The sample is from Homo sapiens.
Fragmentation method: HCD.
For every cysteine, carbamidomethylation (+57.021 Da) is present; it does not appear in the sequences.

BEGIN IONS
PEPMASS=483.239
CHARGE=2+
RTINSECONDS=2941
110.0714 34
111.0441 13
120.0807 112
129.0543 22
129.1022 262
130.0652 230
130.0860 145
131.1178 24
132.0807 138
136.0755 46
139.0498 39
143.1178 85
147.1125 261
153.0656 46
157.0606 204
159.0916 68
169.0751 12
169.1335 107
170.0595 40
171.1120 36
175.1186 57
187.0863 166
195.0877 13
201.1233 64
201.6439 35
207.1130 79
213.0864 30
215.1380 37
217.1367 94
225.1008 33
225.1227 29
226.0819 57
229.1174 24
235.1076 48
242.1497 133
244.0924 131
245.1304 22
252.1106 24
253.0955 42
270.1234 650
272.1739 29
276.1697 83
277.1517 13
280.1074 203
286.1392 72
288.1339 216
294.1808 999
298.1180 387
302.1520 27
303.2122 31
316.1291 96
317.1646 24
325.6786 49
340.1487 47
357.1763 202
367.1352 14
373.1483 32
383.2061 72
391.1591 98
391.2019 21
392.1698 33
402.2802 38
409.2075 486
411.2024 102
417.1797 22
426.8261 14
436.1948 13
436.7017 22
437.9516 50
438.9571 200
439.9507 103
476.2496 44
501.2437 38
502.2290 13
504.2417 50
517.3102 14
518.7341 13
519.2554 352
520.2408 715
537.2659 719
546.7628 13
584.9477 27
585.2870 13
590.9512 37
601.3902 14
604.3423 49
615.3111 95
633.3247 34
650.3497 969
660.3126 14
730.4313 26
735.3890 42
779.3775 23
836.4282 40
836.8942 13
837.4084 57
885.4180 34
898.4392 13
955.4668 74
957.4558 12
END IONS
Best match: EWIQDFK
Reliability: 0.99
Mods: none; Formula: C46H64N10O13; Share of listed intensity explained: 61%; Cleavages seen: 6 of 6; Organism: Homo sapiens; Residues the ladder does not order: none
Assignments: 120.0807 Imm-F; 129.1022 y(1)-H2O+; 130.0860 y(1)-NH3+; 147.1125 y(1)+; 159.0916 Imm-W; 242.1497 internal-IQ; 244.0924 internal-QD; 276.1697 y(2)-H2O+; 277.1517 y(2)-NH3+; 288.1339 a(2)+; 294.1808 y(2)+; 298.1180 b(2)-H2O+; 316.1291 b(2)+; 317.1646 y(5)-NH3++; 325.6786 y(5)++; 357.1763 internal-IQD; 391.1591 internal-QDF; 409.2075 y(3)+; 411.2024 b(3)-H2O+; 504.2417 internal-IQDF; 519.2554 y(4)-H2O+; 520.2408 y(4)-NH3+; 537.2659 y(4)+; 633.3247 y(5)-NH3+; 650.3497 y(5)+; 836.4282 y(6)+